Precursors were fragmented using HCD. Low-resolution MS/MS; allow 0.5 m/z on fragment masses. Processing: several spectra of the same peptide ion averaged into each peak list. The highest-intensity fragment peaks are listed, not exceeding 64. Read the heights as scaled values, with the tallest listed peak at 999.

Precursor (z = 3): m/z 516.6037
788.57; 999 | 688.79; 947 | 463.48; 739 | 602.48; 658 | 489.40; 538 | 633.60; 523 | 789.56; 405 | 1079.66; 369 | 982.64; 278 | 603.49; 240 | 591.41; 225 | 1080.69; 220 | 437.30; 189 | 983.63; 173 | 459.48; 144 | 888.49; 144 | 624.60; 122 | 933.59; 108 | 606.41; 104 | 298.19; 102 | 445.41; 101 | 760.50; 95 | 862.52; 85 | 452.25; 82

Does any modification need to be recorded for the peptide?
No modification to report.

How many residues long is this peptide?
Peptide length = 15 residues.

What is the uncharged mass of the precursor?
Computed: 1546.789 Da. Method: (m/z − 1.00728) × 3.

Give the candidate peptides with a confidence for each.
- GPQDAPGHWLITGAK: 99%

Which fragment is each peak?
y5 489.40
y6 602.48
y7 788.57
y8(2+) 463.48
y9 982.64
y10 1079.66
y12(2+) 633.60
b8 760.50
y12-H2O(2+) 624.60
b5-NH3 452.25
y6 13C 603.49
y7 13C 789.56
y9 13C 983.63
y10 13C 1080.69

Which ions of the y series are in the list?
y5, y6, y7, y8, y9, y10 and y12.

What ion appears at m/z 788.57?
The ion y7 accounts for m/z 788.57: the last 7 residues (WLITGAK), charge 1+.